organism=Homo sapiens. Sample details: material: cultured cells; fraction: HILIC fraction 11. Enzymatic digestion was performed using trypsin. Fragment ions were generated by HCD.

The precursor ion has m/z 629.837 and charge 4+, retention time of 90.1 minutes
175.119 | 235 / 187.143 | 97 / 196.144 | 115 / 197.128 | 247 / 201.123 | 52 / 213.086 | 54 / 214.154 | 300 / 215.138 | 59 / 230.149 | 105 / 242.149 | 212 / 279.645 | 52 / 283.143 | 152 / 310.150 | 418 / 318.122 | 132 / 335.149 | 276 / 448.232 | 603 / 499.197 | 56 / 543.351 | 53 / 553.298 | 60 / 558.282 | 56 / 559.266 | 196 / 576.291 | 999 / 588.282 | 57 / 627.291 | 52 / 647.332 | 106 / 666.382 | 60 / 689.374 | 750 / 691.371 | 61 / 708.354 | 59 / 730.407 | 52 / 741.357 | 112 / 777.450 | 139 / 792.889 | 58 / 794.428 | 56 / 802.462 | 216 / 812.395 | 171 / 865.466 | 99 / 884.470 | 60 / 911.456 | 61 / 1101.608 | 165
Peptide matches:
1. QIC(cam)DKLAVEETKGELLLQLC(cam)R [very likely]
PTMs: carbamidomethylation on C3 and carbamidomethylation on C20
Calculated mass: 2515.3138 Da
Protein match: N-alpha-acetyltransferase 15, NatA auxiliary subunit (NAA15, Q9BXJ9)
Protein positions: 219-239
Precursor neutral mass: 2515.319 Da
Stretches of unproven order: Q1-I2, C3-E9, E10-K12, G13-L15
Peak identities: 576.291 y4, 689.374 y5, 448.232 y3, 214.154 a2, 335.149 y2, 175.119 y1, 802.462 y6, 242.149 b2, 559.266 y4-NH3, 812.395 b7-NH3, 1101.608 y9, 318.122 y2-NH3, 741.357 b6-NH3, 230.149 internal-TK, 911.456 b8-NH3, 708.354 b12^2, 792.889 b14-NH3^2, 558.282 y4-H2O, 499.197 b4-H2O, 627.291 b5-H2O, 730.407 y12^2